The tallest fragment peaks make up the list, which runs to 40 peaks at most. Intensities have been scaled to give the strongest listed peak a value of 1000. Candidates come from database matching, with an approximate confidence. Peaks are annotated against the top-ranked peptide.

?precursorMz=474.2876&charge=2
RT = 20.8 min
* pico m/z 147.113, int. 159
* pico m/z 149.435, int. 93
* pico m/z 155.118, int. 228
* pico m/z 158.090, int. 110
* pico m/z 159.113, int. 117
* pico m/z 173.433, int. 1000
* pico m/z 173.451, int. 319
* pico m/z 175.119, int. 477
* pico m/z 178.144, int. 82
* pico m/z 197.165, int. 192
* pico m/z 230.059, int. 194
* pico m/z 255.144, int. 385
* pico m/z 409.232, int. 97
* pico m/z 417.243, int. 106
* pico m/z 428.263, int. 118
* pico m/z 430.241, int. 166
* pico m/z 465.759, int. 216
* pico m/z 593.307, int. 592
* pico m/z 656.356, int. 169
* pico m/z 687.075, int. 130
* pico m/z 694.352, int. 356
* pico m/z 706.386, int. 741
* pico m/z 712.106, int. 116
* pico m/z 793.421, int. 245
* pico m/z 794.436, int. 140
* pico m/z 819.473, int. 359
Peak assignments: 175.119 is y1, 430.241 is y4, 593.307 is y5, 706.386 is y6, 819.473 is y7, 158.090 is y1-NH3, 255.144 is y2-NH3
Interpretation: KLIYSAPR, 0.99
PTMs: none; Formula: C44H74N12O11; Calculated mass: 946.5600 Da; Precursor error: +0.7 ppm; Explained intensity: 41%; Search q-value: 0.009; From protein: Peptidase, U32 family (CD630_07030, Q189P9); Residues: 635-642; Taxon: Clostridioides difficile; Measured neutral mass: 946.561 Da; Stretches of unproven order: S5-P7

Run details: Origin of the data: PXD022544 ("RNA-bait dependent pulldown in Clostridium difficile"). Derived from Clostridioides difficile 630. Conditions of this sample: strain: 630; material: cell lysate; extract: RNA-bait pull-down eluate (streptavidin beads). The sample was digested using trypsin. Fragmentation by HCD; spectra measured on Orbitrap Fusion.